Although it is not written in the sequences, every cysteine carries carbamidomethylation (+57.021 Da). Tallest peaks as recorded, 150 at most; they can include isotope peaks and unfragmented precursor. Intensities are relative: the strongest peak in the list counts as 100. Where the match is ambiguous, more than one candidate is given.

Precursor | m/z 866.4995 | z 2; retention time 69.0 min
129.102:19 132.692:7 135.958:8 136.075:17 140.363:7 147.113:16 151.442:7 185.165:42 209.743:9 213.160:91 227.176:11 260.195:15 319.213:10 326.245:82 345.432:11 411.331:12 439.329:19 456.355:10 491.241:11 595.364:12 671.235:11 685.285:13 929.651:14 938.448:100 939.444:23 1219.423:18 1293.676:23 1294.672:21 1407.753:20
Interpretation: VLILLNKPYSSDEIK 90%
PTMs: none; Theoretical neutral mass: 1730.9818 Da; Share of listed intensity explained: 74%; Bond coverage: 6 of 14
Ions assigned:
  147.113 y1 +K
  260.195 y2 +I
  938.448 y8
  1293.676 y11 +LNK
  213.160 b2 +VL
  326.245 b3 +I
  439.329 b4 +L
  129.102 y1-H2O
  185.165 a2
  411.331 a4
  227.176 LI internal
  136.075 imm. Y
  939.444 y8 M+1
  1294.672 y11 M+1

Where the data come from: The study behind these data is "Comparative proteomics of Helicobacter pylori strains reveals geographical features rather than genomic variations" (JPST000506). The sample: organism: Helicobacter pylori. The protein sample was treated with trypsin for digestion.